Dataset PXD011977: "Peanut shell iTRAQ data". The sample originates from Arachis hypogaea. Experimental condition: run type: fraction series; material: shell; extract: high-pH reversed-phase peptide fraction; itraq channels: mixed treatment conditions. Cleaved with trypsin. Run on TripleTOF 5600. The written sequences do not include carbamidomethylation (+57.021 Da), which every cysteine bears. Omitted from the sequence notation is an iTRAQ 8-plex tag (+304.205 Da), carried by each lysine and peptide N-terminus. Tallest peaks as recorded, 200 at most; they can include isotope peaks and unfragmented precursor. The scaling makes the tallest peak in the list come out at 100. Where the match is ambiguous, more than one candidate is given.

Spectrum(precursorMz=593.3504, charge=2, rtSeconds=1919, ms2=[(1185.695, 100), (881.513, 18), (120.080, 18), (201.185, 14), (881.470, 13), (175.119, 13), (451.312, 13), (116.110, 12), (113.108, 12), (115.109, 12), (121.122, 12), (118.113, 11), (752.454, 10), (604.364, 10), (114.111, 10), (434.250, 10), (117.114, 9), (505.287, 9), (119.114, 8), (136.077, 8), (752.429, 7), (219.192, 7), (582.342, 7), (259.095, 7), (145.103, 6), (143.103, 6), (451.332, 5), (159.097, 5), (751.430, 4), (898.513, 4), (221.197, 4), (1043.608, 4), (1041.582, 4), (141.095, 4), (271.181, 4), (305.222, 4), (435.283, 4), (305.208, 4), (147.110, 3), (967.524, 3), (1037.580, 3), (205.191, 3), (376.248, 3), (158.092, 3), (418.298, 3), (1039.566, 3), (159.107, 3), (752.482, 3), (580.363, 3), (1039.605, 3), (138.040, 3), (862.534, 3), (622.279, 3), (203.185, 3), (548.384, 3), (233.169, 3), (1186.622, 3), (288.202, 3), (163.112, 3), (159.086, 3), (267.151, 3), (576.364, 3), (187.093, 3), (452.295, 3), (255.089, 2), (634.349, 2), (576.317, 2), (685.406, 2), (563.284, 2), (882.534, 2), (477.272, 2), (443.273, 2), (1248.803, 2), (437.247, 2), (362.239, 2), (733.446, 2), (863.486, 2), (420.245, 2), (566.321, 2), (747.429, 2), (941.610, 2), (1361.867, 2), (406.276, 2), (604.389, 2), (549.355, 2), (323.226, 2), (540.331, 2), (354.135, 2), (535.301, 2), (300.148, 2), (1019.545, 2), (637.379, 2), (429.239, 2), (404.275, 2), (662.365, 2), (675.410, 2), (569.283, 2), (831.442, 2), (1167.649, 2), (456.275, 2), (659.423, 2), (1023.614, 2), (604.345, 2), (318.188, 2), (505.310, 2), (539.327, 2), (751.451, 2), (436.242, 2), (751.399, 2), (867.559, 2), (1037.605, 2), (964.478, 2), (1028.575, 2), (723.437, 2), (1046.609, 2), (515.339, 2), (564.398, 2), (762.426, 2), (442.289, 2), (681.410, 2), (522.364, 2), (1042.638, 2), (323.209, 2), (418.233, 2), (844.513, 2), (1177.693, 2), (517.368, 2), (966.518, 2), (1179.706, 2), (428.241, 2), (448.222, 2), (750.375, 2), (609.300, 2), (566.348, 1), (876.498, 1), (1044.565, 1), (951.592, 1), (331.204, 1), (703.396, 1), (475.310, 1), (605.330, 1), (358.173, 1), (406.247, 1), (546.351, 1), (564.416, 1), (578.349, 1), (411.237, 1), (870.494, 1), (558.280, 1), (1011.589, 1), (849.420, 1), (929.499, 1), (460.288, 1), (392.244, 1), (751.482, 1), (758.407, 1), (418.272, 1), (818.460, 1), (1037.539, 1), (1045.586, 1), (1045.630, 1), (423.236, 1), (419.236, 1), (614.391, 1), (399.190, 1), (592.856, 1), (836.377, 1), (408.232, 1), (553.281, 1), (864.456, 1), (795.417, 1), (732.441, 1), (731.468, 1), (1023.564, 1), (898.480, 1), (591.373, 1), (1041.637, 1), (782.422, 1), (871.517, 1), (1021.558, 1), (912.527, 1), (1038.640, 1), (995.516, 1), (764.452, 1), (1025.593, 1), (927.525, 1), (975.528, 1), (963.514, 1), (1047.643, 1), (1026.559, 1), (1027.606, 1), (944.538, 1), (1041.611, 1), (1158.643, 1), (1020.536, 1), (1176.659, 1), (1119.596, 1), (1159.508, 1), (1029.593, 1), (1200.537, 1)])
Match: EAVFFLR
P(correct): 0.99
Competing matches: none
PTMs: only the fixed ones
Chemical formula: C50[13C]7H88N13[15N]O13
Theoretical neutral mass: 1184.6860 Da
Backbone bonds with an ion: 6 of 6
Precursor neutral mass: 1184.686 Da
Order not fixed by the main ion series: none
Identified fragments: 113.11 (reporter); 114.11 (reporter); 115.11 (reporter); 116.11 (reporter); 117.11 (reporter); 118.11 (reporter); 119.11 (reporter); 121.12 (reporter); 158.09 (y1-NH3); 175.12 (y1); 271.18 (y2-NH3); 288.20 (y2); 434.25 (b1); 505.29 (b2); 576.36 (a3); 582.34 (y4); 604.36 (b3); 681.41 (y5); 723.44 (a4); 751.43 (b4); 752.45 (y6); 898.51 (b5); 1011.59 (b6); 1185.70 (p)